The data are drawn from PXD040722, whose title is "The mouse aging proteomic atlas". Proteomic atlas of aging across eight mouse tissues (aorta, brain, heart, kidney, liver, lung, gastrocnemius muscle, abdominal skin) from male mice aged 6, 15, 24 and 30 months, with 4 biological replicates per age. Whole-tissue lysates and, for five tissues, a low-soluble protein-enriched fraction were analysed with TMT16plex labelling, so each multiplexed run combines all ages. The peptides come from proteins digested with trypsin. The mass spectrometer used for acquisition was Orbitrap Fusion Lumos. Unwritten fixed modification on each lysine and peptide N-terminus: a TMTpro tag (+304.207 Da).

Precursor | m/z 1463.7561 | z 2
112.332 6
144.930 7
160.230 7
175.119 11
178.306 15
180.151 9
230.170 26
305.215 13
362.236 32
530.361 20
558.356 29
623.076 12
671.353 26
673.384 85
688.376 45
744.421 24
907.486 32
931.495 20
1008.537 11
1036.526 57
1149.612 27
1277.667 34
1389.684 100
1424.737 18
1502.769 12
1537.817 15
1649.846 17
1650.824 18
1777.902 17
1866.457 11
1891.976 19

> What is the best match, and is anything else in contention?
GPVDAYEIQFIPMTEGVSPPFTAR (confidence 99%)

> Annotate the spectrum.
y1 +R 175.12, y6 688.38, y9 +GVS 931.50, y13 1389.68, y14 +I 1502.77, y15 +F 1649.85, y16 +Q 1777.90, b1 +G 362.24, b3 +PV 558.36, b4 +D 673.38, b5 +A 744.42, b6 +Y 907.49, b7 +E 1036.53, b8 +I 1149.61, b9 +Q 1277.67, b10 +F 1424.74, b11 +I 1537.82, y6-NH3 671.35, a3 530.36, a7 1008.54, tag ion 305.22